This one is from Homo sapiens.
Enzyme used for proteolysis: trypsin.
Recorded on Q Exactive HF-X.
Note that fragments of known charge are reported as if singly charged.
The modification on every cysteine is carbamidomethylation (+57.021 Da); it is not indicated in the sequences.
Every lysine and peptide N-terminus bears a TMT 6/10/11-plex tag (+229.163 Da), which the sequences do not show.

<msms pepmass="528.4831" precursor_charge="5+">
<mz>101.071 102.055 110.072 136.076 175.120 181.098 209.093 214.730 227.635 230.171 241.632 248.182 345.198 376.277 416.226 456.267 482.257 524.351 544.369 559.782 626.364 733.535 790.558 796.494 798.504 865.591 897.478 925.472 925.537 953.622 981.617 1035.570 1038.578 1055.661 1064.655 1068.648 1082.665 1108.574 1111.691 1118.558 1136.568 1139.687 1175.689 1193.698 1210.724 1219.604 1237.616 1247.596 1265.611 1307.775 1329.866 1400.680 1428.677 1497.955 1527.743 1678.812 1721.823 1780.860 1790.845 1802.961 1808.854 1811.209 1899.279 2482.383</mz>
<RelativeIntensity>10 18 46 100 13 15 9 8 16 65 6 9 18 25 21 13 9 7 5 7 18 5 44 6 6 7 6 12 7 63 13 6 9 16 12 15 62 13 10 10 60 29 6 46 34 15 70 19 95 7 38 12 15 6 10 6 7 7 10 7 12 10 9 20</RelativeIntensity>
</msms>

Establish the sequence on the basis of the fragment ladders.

Converting the precursor at m/z 528.4831 (5+) to neutral mass gives 2637.379 Da.

y ladder, starting at 19.018 for water plus a proton, read from the C-terminus:
y1 376.277: +357.259 = K(+229.16)
y2 733.535: +357.258 = K(+229.16)
y3 790.558: +57.023 = G
y4 953.622: +163.064 = Y
y5 1082.665: +129.043 = E
y6 1210.724: +128.059 = Q
From the last y ion to the whole peptide (MH+): 1427.66 = a gap of unknown composition

Stepping through the b ions from the N-terminus, beginning from a proton (1.007):
b1 345.198: +344.191 = D with the terminal +229.16
b2 482.257: +137.059 = H
b ion 925.472: +443.215 = a gap of unknown composition
b ion 1136.568: +211.096 = a mass that would fit N + P
b ion 1265.611: +129.043 = E
b ion 1428.677: +163.066 = Y

That gives DH[gap 443.215][gap 211.096]EYQEYGKK; these steps do not settle the rest.

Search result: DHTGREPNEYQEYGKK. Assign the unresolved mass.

The gap of 443.215 is TGRE, calculated 443.213.
The gap of 211.096 is PN, calculated 211.096.
The peptide's calculated mass is 2637.376 Da.

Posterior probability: 0.99
Ion assignments:
y1 376.277
y2 733.535
y3 790.558
y4 953.622
y5 1082.665
y6 1210.724
b1 345.198
b2 482.257
b2^2 241.632
b6 925.472
b8 1136.568
b9 1265.611
b10 1428.677
y5-H2O 1064.655
y6-NH3 1193.698
b8-H2O 1118.558
b8-H2O^2 559.782
b9-H2O 1247.596
a6 897.478
a8 1108.574
a9 1237.616
a10 1400.680
Imm-Q 101.071
Imm-E 102.055
Imm-H 110.072
Imm-Y 136.076
tag ion 230.171